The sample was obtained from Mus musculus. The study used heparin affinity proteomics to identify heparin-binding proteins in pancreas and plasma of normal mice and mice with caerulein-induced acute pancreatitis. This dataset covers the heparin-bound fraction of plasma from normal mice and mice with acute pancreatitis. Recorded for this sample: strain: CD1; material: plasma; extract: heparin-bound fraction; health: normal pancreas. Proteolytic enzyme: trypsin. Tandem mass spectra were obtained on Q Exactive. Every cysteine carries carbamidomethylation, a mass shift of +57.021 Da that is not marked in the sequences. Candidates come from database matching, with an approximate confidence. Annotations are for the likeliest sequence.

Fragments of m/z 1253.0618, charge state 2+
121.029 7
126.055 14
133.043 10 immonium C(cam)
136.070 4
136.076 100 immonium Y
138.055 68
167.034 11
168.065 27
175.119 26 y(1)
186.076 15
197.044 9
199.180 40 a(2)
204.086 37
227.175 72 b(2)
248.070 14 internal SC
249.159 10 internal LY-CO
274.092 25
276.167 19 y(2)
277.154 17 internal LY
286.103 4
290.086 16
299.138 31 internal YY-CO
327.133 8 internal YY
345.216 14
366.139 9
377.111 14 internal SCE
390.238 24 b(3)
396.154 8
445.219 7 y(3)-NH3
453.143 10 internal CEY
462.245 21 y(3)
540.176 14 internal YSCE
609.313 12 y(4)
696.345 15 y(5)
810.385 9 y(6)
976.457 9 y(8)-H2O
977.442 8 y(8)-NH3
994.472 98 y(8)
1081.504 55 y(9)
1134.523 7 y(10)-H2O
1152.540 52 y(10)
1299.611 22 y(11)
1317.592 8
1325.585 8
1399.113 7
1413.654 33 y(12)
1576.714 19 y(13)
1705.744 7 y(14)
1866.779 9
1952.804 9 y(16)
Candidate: ILYYSCEYNFASPSNSFWTR, 99%
PTMs: only the fixed ones
Monoisotopic mass: 2504.1107 Da
Precursor mass error: -0.7 ppm
Matched intensity: 73%
Cleavages seen: 16 of 19
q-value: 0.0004
Protein: Complement factor H-related 1 (Cfhr1, Q61406)
Position in protein: 55-74
Protein's organism: Mus musculus
Measured neutral mass: 2504.109 Da
Residues whose order the peaks leave open: S5-C6, P13-S14